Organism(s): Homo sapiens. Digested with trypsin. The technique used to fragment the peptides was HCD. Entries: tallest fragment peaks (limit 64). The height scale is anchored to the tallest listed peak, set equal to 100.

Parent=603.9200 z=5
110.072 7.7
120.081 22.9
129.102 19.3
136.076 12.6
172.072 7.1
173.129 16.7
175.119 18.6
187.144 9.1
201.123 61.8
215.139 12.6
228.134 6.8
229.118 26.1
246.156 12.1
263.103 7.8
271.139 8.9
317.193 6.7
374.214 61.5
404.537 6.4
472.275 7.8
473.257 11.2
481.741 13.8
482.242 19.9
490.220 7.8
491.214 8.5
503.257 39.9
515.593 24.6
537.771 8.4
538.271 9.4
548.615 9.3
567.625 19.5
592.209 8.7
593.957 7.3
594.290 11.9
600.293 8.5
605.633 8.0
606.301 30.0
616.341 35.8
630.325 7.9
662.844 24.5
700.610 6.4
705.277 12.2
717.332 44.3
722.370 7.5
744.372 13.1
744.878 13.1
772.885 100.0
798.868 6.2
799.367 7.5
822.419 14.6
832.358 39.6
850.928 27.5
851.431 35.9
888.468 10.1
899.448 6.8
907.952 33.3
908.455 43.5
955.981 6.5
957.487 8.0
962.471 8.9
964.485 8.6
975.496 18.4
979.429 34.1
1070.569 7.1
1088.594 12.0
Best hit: LSDSTLKETLLNGVGYLHEGLSPMERR [0.99]
Modifications: none; Molecular formula: C130H215N37O43S; Share of listed intensity explained: 58%; Backbone bonds with an ion: 14 of 26; Taxon: Homo sapiens; Observed mass: 3014.564 Da; Stretches of unproven order: L1-S2, D3-T9, L21-R26
Labelled peaks:
- 110.072: Imm-H
- 136.076: Imm-Y
- 172.072: internal NG
- 173.129: a2
- 175.119: y1
- 187.144: internal TL-CO
- 201.123: b2
- 215.139: internal TL
- 228.134: internal LN
- 271.139: internal NGV
- 404.537: y10^3
- 472.275: internal TLKE
- 473.257: y8^2
- 515.593: y13^3
- 537.771: y9^2
- 538.271: y9^2 isotope
- 548.615: y14^3
- 567.625: y15^3
- 605.633: y16^3
- 606.301: y10^2
- 662.844: y11^2
- 744.372: y12^2
- 744.878: y12^2 isotope
- 772.885: y13^2
- 822.419: y14^2
- 850.928: y15^2
- 851.431: y15^2 isotope
- 888.468: y7
- 899.448: y16-NH3^2
- 907.952: y16^2
- 908.455: y16^2 isotope
- 955.981: y17-NH3^2
- 957.487: b9-H2O
- 964.485: y17^2
- 975.496: b9
- 1070.569: b10-H2O
- 1088.594: b10